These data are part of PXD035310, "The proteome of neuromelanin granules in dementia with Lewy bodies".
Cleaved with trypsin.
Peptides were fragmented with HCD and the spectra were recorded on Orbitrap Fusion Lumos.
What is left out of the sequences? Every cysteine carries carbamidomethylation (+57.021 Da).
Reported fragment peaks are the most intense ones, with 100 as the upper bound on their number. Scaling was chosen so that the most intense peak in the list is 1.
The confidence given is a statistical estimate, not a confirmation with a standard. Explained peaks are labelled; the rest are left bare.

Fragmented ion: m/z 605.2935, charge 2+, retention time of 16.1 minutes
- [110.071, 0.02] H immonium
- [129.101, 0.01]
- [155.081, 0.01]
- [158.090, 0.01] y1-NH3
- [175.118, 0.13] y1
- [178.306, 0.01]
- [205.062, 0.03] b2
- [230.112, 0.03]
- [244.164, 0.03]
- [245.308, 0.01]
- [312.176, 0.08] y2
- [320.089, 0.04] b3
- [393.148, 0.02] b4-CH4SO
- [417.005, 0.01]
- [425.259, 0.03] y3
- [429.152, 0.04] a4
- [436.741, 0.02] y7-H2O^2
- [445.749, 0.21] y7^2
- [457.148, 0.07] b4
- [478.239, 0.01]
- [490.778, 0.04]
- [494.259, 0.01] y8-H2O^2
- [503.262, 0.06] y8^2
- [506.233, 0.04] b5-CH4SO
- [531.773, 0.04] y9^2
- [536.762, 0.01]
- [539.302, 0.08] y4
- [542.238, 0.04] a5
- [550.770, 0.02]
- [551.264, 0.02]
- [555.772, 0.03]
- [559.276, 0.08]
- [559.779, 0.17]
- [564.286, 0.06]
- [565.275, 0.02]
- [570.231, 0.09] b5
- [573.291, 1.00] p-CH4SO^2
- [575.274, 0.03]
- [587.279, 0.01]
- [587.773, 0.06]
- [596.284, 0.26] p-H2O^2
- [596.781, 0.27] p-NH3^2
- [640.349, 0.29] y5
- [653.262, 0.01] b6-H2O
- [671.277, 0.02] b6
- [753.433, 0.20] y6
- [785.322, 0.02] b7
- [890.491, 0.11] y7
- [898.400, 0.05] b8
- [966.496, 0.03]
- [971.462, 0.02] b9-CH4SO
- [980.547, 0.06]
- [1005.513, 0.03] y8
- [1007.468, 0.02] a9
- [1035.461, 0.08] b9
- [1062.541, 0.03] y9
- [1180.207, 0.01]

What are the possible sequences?
M(ox)GDHLTNLHR
Estimated confidence: confident

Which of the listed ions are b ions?
b2, b3, b4, b5, b6, b7, b8 and b9.

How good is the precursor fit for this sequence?
Using the theoretical m/z of 605.2933, one obtains an error of +0.3 ppm.

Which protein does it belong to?
Ferritin light chain (FTL, P02792), residues 145 to 154.

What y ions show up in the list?
y1, y2, y3, y4, y5, y6, y7, y8 and y9.